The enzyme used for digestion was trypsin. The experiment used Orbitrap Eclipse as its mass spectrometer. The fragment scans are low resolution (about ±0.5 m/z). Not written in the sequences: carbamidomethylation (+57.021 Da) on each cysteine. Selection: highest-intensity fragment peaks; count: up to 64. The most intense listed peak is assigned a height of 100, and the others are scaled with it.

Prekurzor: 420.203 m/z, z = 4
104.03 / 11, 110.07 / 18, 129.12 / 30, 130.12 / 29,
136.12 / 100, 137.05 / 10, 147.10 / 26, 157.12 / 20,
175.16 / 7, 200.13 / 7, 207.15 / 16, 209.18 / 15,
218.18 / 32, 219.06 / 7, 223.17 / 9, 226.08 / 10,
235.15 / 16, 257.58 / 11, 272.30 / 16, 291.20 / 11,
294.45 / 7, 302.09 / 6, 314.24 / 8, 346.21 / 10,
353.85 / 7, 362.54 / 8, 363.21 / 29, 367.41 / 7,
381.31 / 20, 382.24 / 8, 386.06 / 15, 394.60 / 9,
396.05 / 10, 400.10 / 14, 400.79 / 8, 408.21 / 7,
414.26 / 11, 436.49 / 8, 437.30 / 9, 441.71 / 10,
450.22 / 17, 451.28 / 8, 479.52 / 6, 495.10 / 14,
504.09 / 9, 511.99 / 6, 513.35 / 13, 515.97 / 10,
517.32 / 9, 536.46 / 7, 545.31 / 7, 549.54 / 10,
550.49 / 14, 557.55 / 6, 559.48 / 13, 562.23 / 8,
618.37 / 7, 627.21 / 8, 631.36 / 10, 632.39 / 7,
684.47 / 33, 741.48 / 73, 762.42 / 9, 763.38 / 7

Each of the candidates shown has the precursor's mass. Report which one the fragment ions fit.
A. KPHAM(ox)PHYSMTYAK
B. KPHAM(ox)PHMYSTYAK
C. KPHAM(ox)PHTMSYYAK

C

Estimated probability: 0.95
Peaks accounted for: y_1 = 147.10 | y_2 = 218.18 | y_3 = 381.31 | y_5 = 631.36 | y_6 = 762.42 | y_9^2 = 549.54 | b_2 = 226.08 | b_3 = 363.21 | b_5^2 = 291.20 | b_7^2 = 408.21 | y_1-18 = 129.12 | y_2-18 = 200.13 | b_3-17 = 346.21 | Imm-M = 104.03 | Imm-H = 110.07 | Imm-Y = 136.12